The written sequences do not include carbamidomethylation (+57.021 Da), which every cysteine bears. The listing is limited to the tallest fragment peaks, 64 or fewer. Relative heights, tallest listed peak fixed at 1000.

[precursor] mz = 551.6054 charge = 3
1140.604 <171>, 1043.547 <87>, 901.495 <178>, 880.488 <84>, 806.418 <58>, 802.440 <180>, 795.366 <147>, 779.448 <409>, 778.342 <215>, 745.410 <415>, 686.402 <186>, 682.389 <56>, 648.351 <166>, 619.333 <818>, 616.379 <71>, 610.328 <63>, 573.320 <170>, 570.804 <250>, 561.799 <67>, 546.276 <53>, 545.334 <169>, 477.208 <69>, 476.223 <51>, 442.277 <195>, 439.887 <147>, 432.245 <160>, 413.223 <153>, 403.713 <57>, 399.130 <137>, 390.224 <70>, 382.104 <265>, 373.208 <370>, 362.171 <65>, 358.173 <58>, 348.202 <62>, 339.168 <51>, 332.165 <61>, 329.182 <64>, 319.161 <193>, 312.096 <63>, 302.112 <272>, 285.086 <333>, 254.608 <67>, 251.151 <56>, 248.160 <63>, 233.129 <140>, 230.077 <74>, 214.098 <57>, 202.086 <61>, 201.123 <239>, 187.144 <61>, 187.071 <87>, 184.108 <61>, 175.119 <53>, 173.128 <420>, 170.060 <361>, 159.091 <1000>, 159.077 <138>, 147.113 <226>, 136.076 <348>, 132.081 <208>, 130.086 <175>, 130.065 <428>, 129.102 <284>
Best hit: WDNPPYTPHIIGDK
Conf.: 99%
Next best: none
Calculated monoisotopic mass: 1651.7995 Da
Mass error: -3.1 ppm
Intensity explained: 48%
Backbone bonds with an ion: 11 of 13
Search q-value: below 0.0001
Species: Nematostella vectensis
Observed mass: 1651.794 Da
Order not shown by the fragments: W1-D2, G12-D13
Marked peaks:
129.102	y1-H2O
130.086	y1-NH3
136.076	imm(Y)
147.113	y1
159.091	imm(W)
230.077	internal DN
251.151	internal HI
302.112	b2
319.161	y3
348.202	internal PHI
358.173	internal PPY
362.171	internal PYT
390.224	y7^2
399.130	b3-NH3
413.223	y11^3
432.245	y4
545.334	y5
561.799	y10-H2O^2
570.804	y10^2
610.328	y11-H2O^2
619.333	y11^2
682.389	y6
779.448	y7
880.488	y8
1043.547	y9
1140.604	y10

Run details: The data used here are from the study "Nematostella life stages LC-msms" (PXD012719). The origin of the sample is Nematostella vectensis. Proteins were proteolysed with trypsin. Instrument used: Q Exactive. Fragmentation used: HCD.